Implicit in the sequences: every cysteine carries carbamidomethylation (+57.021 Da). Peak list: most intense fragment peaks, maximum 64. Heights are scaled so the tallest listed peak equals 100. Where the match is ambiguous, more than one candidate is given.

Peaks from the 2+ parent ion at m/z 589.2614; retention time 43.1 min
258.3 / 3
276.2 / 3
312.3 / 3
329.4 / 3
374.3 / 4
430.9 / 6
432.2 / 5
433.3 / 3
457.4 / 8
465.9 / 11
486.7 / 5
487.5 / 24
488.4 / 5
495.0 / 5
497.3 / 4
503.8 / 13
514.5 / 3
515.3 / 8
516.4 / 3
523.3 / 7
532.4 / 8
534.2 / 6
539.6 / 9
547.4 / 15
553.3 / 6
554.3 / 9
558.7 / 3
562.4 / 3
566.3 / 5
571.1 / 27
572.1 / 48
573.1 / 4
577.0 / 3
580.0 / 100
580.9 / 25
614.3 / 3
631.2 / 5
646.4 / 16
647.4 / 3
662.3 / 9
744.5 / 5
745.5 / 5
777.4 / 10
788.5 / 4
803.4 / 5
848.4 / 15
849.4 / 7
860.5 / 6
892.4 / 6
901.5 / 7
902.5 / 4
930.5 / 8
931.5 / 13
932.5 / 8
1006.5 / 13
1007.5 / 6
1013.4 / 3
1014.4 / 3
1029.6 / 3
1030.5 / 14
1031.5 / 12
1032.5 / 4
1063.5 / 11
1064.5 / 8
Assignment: GNNDMVDDAVK
Probability correct: 0.99
Next best: none
Formula: C46H76N14O20S
Mass error: +0.1 ppm
Intensity explained: 39%
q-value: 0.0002
Neutral mass: 1176.508 Da
Ion assignments: [(258.3, "a3"), (432.2, "y4"), (503.8, "y9(2+)"), (515.3, "b5-NH3"), (516.4, "b5-NH3 isotope"), (532.4, "b5"), (547.4, "y5"), (580.0, "prec-H2O(2+)"), (614.3, "b6-NH3"), (631.2, "b6"), (646.4, "y6"), (647.4, "y6 isotope"), (777.4, "y7"), (892.4, "y8"), (1006.5, "y9"), (1007.5, "y9 isotope"), (1013.4, "b10-H2O"), (1014.4, "b10-NH3"), (1031.5, "b10"), (1032.5, "b10 isotope")]

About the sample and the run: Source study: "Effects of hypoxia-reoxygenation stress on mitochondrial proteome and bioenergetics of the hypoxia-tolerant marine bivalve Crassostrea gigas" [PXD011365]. Source species: Magallana gigas. Sample conditions: material: gill mitochondria; extract: phosphoprotein-enriched mitochondrial proteins. Enzyme: trypsin. How were the ions fragmented? By CID. Expect fragment mass errors of up to 0.5 m/z.